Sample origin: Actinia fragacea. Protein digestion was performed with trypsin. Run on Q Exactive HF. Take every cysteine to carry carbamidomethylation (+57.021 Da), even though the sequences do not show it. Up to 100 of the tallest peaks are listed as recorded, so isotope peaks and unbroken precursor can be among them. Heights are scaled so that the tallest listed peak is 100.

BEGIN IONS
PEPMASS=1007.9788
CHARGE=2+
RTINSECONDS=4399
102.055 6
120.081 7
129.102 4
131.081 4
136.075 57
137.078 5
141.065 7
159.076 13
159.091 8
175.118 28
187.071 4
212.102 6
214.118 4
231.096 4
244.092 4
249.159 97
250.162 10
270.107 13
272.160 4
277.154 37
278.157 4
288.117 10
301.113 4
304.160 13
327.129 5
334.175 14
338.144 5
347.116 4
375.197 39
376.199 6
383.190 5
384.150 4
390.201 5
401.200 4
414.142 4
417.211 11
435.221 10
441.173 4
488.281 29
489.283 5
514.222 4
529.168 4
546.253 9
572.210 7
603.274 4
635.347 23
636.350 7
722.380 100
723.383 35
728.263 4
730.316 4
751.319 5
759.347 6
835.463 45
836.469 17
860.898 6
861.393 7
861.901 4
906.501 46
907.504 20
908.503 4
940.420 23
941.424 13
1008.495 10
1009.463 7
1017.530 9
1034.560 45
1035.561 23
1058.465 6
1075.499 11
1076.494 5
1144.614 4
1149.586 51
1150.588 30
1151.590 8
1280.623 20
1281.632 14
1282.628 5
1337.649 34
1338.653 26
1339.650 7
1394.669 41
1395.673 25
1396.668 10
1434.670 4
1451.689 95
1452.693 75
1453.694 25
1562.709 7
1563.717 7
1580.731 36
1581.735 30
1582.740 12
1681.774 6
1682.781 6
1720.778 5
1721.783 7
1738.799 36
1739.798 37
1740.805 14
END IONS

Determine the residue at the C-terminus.
R = arginine.

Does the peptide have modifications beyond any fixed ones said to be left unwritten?
Nope.

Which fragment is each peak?
175.118 is y1 +R; 304.160 is y2 +E; 375.197 is y3 +A; 488.281 is y4 +L; 635.347 is y5 +F; 722.380 is y6 +S; 835.463 is y7 +I; 906.501 is y8 +A; 1034.560 is y9 +Q; 1149.586 is y10 +D; 1280.623 is y11 +M; 1337.649 is y12 +G; 1394.669 is y13 +G; 1451.689 is y14 +G; 1580.731 is y15 +E; 1681.774 is y16 +T; 1738.799 is y17 +G; 277.154 is b2 +YI; 334.175 is b3 +G; 435.221 is b4 +T; 1017.530 is y9-NH3; 1434.670 is y14-NH3; 1562.709 is y15-H2O; 1720.778 is y17-H2O; 1721.783 is y17-NH3; 860.898 is y17-H2O(2+); 861.393 is y17-NH3(2+); 417.211 is b4-H2O; 546.253 is b5-H2O; 603.274 is b6-H2O; 249.159 is a2; 131.081 is internal-GT-CO; 141.065 is internal-GT-H2O; 159.076 is internal-GT; 187.071 is internal-EG; 231.096 is internal-TE; 244.092 is internal-DQ; 270.107 is internal-GTE-H2O; 272.160 is internal-IGT; 288.117 is internal-GTE; 301.113 is internal-EGGG; 401.200 is internal-IGTE; 102.055 is E immonium; 120.081 is F immonium; 136.075 is Y immonium; 137.078 is Y immonium iso1; 250.162 is a2 iso1; 278.157 is b2 iso1; 376.199 is y3 iso1; 489.283 is y4 iso1; 636.350 is y5 iso1; 723.383 is y6 iso1; 836.469 is y7 iso1; 861.901 is y17-NH3(2+) iso1; 907.504 is y8 iso1; 908.503 is y8 iso2; 1035.561 is y9 iso1; 1150.588 is y10 iso1; 1151.590 is y10 iso2; 1281.632 is y11 iso1; 1282.628 is y11 iso2; 1338.653 is y12 iso1; 1339.650 is y12 iso2; 1395.673 is y13 iso1; 1396.668 is y13 iso2; 1452.693 is y14 iso1; 1453.694 is y14 iso2; 1563.717 is y15-H2O iso1; 1581.735 is y15 iso1; 1582.740 is y15 iso2; 1682.781 is y16 iso1; 1739.798 is y17 iso1; 1740.805 is y17 iso2

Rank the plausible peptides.
YIGTEGGGMDQAISFLAER (0.99)